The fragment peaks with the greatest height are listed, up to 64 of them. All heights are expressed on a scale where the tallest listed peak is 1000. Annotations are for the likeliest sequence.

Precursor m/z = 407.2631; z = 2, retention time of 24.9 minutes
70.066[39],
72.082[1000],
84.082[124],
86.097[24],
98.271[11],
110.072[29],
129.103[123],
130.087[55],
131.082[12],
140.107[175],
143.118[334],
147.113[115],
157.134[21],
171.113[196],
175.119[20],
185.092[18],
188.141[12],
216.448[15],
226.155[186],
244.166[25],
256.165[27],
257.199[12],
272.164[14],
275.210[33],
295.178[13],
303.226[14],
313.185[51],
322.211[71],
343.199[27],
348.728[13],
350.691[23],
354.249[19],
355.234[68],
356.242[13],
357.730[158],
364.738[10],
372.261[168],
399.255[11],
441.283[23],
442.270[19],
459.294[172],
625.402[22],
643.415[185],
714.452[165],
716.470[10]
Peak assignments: y_1+ +K at 147.113; y_2+ +K at 275.210; y_3+ +P at 372.261; y_4+ +S at 459.294; y_5+ +K(prop) at 643.415; y_5++ at 322.211; y_6+ +A at 714.452; y_6++ at 357.730; b_2+ +VA at 171.113; b_3+ +K(prop) at 355.234; b_4+ +S at 442.270; y_1-H2O+ at 129.103; y_1-NH3+ at 130.087; y_2-H2O+ at 257.199; y_3-H2O+ at 354.249; y_4-H2O+ at 441.283; y_5-H2O+ at 625.402; y_6-H2O++ at 348.728; a_2+ at 143.118; SP internal at 185.092; PK internal at 226.155; AK(prop) internal at 256.165; SPK-H2O internal at 295.178; SPK internal at 313.185; AK(prop)S internal at 343.199; immonium P at 70.066; immonium V at 72.082; immonium K-NH3 at 84.082
Candidates, best first:
- VAK(prop)SPKK - 90%
Mods: propionylation on K3 | Calculated mass: 812.5120 Da | Precursor error: -0.4 ppm | Bonds covered: 6 of 6 | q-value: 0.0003 | Observed mass: 812.512 Da | Order taken from the database: none

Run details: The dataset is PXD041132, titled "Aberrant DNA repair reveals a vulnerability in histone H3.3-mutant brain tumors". Taxonomy: Homo sapiens. Recorded for this sample: strain: U2OS; material: cells (histone gel bands from total extract). Enzyme: trypsin. Acquisition: HCD on Q Exactive HF.